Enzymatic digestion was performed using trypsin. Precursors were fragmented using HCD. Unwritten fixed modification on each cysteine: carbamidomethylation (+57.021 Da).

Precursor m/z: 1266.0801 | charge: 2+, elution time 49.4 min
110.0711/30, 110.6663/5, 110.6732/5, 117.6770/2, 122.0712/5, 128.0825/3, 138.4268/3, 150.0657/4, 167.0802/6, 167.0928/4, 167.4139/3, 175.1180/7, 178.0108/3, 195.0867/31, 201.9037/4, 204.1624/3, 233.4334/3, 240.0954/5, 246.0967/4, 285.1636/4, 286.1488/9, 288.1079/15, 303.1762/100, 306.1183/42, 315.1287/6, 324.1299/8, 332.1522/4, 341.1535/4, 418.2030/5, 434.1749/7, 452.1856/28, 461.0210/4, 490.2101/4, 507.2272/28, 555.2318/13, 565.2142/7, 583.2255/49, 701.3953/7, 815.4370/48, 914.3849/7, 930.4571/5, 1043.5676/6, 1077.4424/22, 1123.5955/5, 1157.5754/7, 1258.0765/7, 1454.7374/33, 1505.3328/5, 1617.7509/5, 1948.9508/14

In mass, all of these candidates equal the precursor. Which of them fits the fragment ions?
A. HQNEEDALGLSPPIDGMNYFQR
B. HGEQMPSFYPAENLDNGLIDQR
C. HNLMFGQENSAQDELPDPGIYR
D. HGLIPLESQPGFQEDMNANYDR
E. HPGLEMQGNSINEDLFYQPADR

Result: B, HGEQMPSFYPAENLDNGLIDQR.

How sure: 99%
Fragment matches: y2 = 303.1762; b5 = 583.2255; y7 = 815.4370; b3-18 = 306.1183; y13 = 1454.7374; b2 = 195.0867; immonium H = 110.0711; b4 = 452.1856; b9 = 1077.4424; y17 = 1948.9508; a5 = 555.2318; y2-17 = 286.1488; b3 = 324.1299; b8 = 914.3849; y10 = 1157.5754; y1 = 175.1180; y6 = 701.3953; b4-18 = 434.1749; b5-18 = 565.2142; y9 = 1043.5676; internal-GEQ = 315.1287; y8 = 930.4571; y3 = 418.2030; y2-18 = 285.1636; a2 = 167.0928